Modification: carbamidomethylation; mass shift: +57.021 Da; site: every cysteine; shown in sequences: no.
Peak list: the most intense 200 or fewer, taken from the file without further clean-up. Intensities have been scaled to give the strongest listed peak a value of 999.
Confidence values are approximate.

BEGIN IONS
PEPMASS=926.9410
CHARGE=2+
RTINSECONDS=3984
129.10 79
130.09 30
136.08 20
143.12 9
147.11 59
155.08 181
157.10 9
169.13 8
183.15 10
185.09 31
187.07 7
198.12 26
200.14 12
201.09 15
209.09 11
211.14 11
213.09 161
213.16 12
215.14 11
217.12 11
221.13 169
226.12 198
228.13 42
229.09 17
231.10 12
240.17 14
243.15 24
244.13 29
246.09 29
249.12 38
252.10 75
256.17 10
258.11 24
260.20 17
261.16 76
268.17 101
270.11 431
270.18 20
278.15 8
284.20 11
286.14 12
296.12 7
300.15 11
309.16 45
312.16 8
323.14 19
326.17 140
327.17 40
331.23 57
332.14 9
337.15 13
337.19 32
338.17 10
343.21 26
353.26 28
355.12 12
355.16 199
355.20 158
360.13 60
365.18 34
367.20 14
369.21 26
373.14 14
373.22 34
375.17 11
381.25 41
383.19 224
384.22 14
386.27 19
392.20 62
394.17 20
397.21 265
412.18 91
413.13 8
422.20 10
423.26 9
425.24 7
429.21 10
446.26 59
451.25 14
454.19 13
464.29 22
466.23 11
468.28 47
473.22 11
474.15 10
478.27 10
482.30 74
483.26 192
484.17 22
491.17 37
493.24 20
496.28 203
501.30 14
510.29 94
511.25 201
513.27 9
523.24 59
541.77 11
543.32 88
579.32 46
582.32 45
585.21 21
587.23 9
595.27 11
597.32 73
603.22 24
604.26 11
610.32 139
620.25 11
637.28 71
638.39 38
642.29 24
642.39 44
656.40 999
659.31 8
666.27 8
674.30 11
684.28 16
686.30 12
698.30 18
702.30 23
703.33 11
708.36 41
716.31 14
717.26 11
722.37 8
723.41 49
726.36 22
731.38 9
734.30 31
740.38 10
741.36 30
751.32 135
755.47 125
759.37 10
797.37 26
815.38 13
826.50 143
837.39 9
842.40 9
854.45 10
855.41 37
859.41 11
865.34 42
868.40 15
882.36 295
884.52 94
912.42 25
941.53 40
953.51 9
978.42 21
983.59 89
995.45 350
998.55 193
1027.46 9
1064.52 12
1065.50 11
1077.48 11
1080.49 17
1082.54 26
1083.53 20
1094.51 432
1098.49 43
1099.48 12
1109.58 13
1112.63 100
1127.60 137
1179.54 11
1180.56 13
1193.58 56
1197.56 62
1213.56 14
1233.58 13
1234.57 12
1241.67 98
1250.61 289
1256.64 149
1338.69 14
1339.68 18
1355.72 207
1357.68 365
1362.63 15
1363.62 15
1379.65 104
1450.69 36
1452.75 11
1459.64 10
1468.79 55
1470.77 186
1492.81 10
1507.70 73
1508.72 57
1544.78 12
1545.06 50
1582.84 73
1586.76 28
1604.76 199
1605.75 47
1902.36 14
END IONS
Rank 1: TFPGAEGVVIMNNMMNK
Certainty: 99%
Runners-up: none found
Chemical formula: C79H129N21O24S3 | Calculated mass: 1851.8681 Da | Share of listed intensity explained: 32% | Bonds covered: 15 of 16 | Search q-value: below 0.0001 | From protein: Phospho-sugar mutase (pgcA, A0A0B7H150) | Position in protein: 467-483 | Neutral mass: 1851.867 Da | Stretches of unproven order: T1-F2
Peak annotations:
129.10 → y_1-H2O
130.09 → y_1-NH3
147.11 → y_1
221.13 → a_2
226.12 → int PGA
243.15 → y_2-H2O
244.13 → y_2-NH3
249.12 → b_2
256.17 → int GVV
258.11 → int GAE
261.16 → y_2
286.14 → int EGV
355.16 → int PGAE
360.13 → int MNN
375.17 → y_3-NH3
392.20 → y_3
412.18 → int PGAEG
473.22 → int IMNN
491.17 → int MNNM
511.25 → int PGAEGV
523.24 → y_4
620.25 → y_5-NH3
637.28 → y_5
642.29 → b_7-H2O
731.38 → a_8
734.30 → y_6-NH3
741.36 → b_8-H2O
751.32 → y_6
759.37 → b_8
865.34 → y_7-NH3
882.36 → y_7
953.51 → b_10-H2O
978.42 → y_8-NH3
995.45 → y_8
1077.48 → y_9-NH3
1094.51 → y_9
1193.58 → y_10
1233.58 → y_11-NH3
1250.61 → y_11
1362.63 → y_12-NH3
1363.62 → y_12-NH3 iso1
1379.65 → y_12
1450.69 → y_13
1507.70 → y_14
1604.76 → y_15
1605.75 → y_15 iso1
Likely co-fragmented peptide: DPGLLTEEGDAVPLDAIK (2+), giving b_2 213.09, y_2 260.20, b_3 270.11, y_3 331.23, b_4 383.19, y_4 446.26, b_5 496.28, b_6 597.32, y_6 656.40, b_7 726.36, y_7 755.47, y_8 826.50, b_9 912.42, y_9 941.53, y_10 998.55, b_10 1027.46, b_11 1098.49, y_11 1127.60, b_12 1197.56, y_12 1256.64, y_13 1357.68, y_14 1470.77

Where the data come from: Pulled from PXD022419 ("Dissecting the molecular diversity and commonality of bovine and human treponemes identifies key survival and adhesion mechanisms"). Sample conditions: organism: Treponema phagedenis; material: cell pellet. Protease used: trypsin. The data come from Q Exactive.